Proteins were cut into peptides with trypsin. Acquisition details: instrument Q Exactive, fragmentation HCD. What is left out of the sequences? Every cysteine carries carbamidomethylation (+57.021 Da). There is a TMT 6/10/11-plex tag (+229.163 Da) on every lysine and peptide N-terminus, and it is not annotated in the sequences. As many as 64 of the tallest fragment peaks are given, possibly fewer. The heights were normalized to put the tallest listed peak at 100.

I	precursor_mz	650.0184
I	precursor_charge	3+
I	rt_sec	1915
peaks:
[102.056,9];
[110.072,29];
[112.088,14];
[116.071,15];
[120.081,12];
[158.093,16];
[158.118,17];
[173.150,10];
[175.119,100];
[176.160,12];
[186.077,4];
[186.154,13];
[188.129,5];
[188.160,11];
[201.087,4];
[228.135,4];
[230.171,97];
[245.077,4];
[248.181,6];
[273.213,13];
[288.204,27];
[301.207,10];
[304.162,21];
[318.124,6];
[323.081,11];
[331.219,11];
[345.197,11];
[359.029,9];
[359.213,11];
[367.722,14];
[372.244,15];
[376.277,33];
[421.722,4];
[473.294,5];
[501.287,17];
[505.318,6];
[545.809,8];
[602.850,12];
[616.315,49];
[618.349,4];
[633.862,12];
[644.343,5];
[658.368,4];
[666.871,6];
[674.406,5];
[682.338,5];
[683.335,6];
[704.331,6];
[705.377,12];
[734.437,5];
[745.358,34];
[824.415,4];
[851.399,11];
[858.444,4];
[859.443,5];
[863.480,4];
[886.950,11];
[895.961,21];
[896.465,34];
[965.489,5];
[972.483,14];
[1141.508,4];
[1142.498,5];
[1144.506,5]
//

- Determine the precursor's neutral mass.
  It is 1947.033 Da, since (m/z − 1.00728) × 3 gives that value.

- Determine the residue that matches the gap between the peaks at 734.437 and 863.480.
  Observed difference: 129.043. Matching residue: glutamate (E). Residue mass: 129.043.

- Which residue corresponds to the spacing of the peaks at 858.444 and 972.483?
  A gap of 114.039 fits asparagine (N), residue mass 114.043.

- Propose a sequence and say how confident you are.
  AAEDELNIESKDR
Probability: 99%

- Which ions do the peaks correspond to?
  102.056 = imm. E, 112.088 = imm. R-17, 158.093 = y1-17, 175.119 = y1, 230.171 = cleaved tag, 273.213 = a1, 301.207 = b1, 367.722 = y4^2, 372.244 = b2, 473.294 = a3, 501.287 = b3, 545.809 = y7^2, 616.315 = b4, 644.343 = prec-17^3, 666.871 = y9^2, 734.437 = y4, 745.358 = b5, 858.444 = b6, 863.480 = y5, 972.483 = b7

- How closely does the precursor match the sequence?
  The m/z calculates to 650.0178, so the error is +1.0 ppm.

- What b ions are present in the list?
  b1, b2, b3, b4, b5, b6 and b7.

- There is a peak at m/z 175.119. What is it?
  The annotation at m/z 175.119 is y1, which stands for the last residue (R), charge 1+.

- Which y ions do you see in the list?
  y1, y4, y5, y7 and y9.